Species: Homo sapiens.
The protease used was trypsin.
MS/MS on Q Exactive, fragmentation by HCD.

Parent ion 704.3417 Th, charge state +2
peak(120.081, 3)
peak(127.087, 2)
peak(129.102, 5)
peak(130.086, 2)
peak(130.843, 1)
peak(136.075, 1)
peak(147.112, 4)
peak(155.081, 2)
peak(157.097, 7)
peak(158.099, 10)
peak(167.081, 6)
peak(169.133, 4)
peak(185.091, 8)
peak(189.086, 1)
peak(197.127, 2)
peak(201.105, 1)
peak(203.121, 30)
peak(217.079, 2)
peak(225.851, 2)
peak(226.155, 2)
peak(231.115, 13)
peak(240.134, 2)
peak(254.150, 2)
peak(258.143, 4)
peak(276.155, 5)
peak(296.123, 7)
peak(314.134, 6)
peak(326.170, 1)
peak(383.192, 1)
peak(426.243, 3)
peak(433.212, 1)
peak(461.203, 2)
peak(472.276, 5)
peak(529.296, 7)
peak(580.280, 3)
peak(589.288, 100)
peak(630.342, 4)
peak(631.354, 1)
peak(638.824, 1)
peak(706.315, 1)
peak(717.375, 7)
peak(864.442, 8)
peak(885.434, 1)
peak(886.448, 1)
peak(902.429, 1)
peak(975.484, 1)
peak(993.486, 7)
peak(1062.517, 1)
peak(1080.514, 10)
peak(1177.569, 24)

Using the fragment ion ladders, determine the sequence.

The precursor's neutral mass is 1406.669 Da, given m/z 704.3417 and charge 2+.

The y ions, taken from the C-terminus, build up from water plus a proton (19.018):
y1 147.112: +128.094 = K
y2 276.155: +129.043 = E
y4 472.276: +196.121 = a gap consistent with P + V
y5 529.296: +57.020 = G
y6 630.342: +101.046 = T
y7 717.375: +87.033 = S
y8 864.442: +147.067 = F
y9 993.486: +129.044 = E
y10 1080.514: +87.028 = S
y11 1177.569: +97.055 = P
Last y ion to MH+: 230.11 = a gap consistent with E + T, or M + V

So far the sequence reads <gap 230.11>PSEFSTG<gap 196.121>EK, with masses in place of the unread parts.

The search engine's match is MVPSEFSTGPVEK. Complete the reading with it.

Gap 230.11 -> MV (230.109)
Gap 196.121 -> PV (196.121)
Its calculated mass is 1406.675 Da, and the precursor gives 1406.669.

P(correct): 99%
Peak assignments: imm(F) (120.08); int(GP-CO) (127.09); y1-H2O (129.10); y1-NH3 (130.09); y1 (147.11); int(GP) (155.08); int(PS-CO) (157.10); int(PS-H2O) (167.08); int(VP-CO) (169.13); int(PS) (185.09); int(ST) (189.09); int(VP) (197.13); a2 (203.12); int(SE) (217.08); b2 (231.12); int(GPV) (254.15); y2-H2O (258.14); y2 (276.16); int(PSE-H2O) (296.12); int(PSE) (314.13); int(PVE) (326.17); int(GPVE) (383.19); int(PSEF) (461.20); y4 (472.28); y5 (529.30); y11-H2O++ (580.28); y11++ (589.29); y6 (630.34); y12++ (638.82); y7 (717.38); y8 (864.44); y9-H2O (975.48); y9 (993.49); y10 (1080.51); y11 (1177.57)